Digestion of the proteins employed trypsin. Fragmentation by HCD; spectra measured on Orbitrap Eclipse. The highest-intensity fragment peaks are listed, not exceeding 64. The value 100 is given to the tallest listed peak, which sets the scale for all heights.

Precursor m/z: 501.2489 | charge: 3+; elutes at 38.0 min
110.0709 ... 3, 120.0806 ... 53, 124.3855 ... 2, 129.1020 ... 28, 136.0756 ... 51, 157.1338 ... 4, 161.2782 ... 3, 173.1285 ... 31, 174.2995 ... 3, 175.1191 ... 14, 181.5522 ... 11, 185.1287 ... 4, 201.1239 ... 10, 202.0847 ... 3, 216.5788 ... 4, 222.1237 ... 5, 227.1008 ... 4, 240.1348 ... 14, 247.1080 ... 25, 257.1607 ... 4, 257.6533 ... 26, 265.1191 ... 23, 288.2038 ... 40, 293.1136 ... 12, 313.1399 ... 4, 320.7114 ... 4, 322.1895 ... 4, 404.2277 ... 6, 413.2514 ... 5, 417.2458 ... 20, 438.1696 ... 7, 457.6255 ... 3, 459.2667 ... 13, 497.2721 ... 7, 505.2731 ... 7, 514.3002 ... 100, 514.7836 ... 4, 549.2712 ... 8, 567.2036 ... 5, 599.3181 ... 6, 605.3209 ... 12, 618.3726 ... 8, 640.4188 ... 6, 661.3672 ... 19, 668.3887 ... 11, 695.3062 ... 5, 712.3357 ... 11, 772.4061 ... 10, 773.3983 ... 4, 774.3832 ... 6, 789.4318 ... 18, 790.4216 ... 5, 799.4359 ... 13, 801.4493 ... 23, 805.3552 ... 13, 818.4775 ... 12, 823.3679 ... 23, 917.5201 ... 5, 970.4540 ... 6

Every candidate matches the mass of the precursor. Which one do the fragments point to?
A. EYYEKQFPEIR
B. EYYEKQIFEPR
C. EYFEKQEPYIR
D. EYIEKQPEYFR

Candidate A, EYYEKQFPEIR. b and y ions with a match: 11 for A, 7 for B, 4 for C and 4 for D.

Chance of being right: 99%
Peaks accounted for: imm. F at 120.0806, imm. Y at 136.0756, y_1 at 175.1191, internal-PE at 227.1008, internal-KQ at 257.1607, y_4++ at 257.6533, a_2 at 265.1191, y_2 at 288.2038, b_2 at 293.1136, internal-KQF at 404.2277, y_3 at 417.2458, b_3-H2O at 438.1696, y_7++ at 459.2667, y_4-NH3 at 497.2721, y_4 at 514.3002, y_8-H2O++ at 514.7836, internal-YEKQ at 549.2712, b_4-H2O at 567.2036, y_9++ at 605.3209, y_5 at 661.3672, b_5-H2O at 695.3062, y_6-NH3 at 772.4061, y_6 at 789.4318, b_6-H2O at 823.3679, y_7 at 917.5201